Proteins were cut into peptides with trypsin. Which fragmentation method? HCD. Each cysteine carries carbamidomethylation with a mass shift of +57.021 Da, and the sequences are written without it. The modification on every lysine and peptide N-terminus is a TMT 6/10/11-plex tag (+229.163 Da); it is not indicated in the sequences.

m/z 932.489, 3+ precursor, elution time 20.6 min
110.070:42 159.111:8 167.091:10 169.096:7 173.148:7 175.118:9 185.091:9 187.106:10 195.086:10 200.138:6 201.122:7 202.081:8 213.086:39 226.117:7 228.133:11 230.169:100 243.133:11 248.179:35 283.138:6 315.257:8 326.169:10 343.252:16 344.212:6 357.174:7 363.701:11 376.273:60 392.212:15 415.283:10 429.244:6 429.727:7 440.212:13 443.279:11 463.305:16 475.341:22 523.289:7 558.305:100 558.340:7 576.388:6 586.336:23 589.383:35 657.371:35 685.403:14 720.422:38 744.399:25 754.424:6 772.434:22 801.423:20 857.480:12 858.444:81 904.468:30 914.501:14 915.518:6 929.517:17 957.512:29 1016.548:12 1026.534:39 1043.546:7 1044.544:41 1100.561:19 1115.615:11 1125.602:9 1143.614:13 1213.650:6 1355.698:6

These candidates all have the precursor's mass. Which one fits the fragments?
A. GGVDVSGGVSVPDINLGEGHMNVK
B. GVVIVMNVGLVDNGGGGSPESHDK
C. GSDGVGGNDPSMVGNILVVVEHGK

Option A. Matched b and y ions by option: 22 for A, 1 for B and 2 for C.

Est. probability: 99%
Peaks accounted for: [(230.169, "intact tag"), (558.305, "b4"), (858.444, "b8"), (376.273, "y1"), (110.070, "immonium H"), (1044.544, "b10"), (213.086, "internal PD"), (1026.534, "y18++"), (720.422, "y4"), (589.383, "y3"), (657.371, "b5"), (957.512, "b9"), (744.399, "b6"), (475.341, "y2"), (801.423, "b7"), (1100.561, "y8"), (929.517, "a9"), (914.501, "y6"), (1143.614, "b11"), (440.212, "internal PDIN"), (857.480, "y5"), (1016.548, "a10"), (228.133, "internal IN"), (1115.615, "a11"), (443.279, "b3"), (415.283, "a3"), (195.086, "internal GH"), (187.106, "internal VS"), (326.169, "internal PDI"), (167.091, "internal GH-CO"), (1125.602, "b11-H2O"), (185.091, "internal PD-CO"), (159.111, "internal VS-CO"), (202.081, "internal SGG"), (357.174, "internal LGEG"), (1043.546, "y7"), (169.096, "internal VS-H2O"), (344.212, "b2"), (1213.650, "y9"), (1355.698, "b13"), (200.138, "internal IN-CO"), (429.244, "y5++")]